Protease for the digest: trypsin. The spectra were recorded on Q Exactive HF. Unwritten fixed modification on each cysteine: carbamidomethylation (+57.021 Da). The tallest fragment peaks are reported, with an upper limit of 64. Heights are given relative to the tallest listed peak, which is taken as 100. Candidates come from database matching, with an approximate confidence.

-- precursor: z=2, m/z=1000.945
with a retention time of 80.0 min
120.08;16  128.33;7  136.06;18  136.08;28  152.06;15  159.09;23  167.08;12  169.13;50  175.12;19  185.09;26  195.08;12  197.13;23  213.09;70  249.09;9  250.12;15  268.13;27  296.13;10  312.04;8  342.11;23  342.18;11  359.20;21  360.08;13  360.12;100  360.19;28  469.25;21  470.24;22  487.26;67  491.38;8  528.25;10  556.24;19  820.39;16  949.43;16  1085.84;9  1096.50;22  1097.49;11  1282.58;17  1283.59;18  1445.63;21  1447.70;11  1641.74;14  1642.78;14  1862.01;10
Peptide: [Delta:H(2)C(2)]-EGM[Oxidation]PVYWFEAFDQPSR
Assignment confidence: 90%
Calculated mass: 1999.8774 Da
Bond coverage: 10 of 15
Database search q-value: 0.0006
Order not shown by the fragments: E1-G2, P4-V5, A10-D12, P14-S15
Matched peaks:
360.12 b3
213.09 b2
487.26 y4
169.13 internal-PV-CO
136.08 imm Y
360.19 internal-PVY
185.09 a2
197.13 internal-PV
159.09 imm W
342.11 b3-H2O
1096.50 y9
470.24 y4-NH3
1445.63 y11
469.25 y4-H2O
359.20 y3
556.24 b5
175.12 y1
1282.58 y10
120.08 imm F
820.39 y7
949.43 y8
1641.74 y13
195.08 b2-H2O
342.18 y3-NH3
296.13 b3-CH4SO
528.25 a5